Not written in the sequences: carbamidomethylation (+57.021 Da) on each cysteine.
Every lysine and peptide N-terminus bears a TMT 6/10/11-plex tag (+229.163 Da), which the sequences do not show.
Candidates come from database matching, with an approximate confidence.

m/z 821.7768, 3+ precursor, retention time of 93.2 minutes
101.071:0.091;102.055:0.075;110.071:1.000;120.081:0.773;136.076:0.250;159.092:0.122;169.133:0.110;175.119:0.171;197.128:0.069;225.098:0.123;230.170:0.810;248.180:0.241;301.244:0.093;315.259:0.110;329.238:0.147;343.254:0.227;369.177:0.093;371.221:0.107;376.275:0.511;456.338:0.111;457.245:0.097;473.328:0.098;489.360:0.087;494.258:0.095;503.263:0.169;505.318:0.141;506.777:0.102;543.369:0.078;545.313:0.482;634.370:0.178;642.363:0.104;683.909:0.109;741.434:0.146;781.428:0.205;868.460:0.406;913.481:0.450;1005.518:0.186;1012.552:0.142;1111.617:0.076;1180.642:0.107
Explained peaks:
376.275 y1
505.318 y2
781.428 y4
868.460 y5
1005.518 y6
503.263 y6 2+
329.238 b1
545.313 b3
642.363 b4
741.434 b5
913.481 b7
1012.552 b8
1111.617 b9
494.258 y6-H2O 2+
1180.642 b10-H2O
301.244 a1
169.133 internal PV-CO
197.128 internal PV
225.098 internal HS
369.177 internal DPVG
102.055 imm(E)
110.071 imm(H)
120.081 imm(F)
230.170 intact tag
Candidates, best first:
  VTDPVGDVVSFIHSFEEK - secure
PTMs: only the fixed ones
Molecular formula: C107[13C]8H177N23[15N]2O34
Theoretical neutral mass: 2462.3099 Da
Explained intensity: 75%
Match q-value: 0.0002
Organism: Oreochromis niloticus
Order not fixed by the main ion series: T2-D3, G6-D7, S10-I12, F15-E16

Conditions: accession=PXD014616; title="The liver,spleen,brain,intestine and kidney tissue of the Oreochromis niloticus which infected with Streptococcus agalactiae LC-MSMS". Organism(s): Oreochromis niloticus niloticus. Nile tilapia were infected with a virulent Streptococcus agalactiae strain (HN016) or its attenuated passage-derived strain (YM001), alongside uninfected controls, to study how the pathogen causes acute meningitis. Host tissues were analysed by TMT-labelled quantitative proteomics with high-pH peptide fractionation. Sample details: fraction: 10. Enzymatic digestion was performed using trypsin. Peptides were fragmented with HCD and the spectra were recorded on Q Exactive.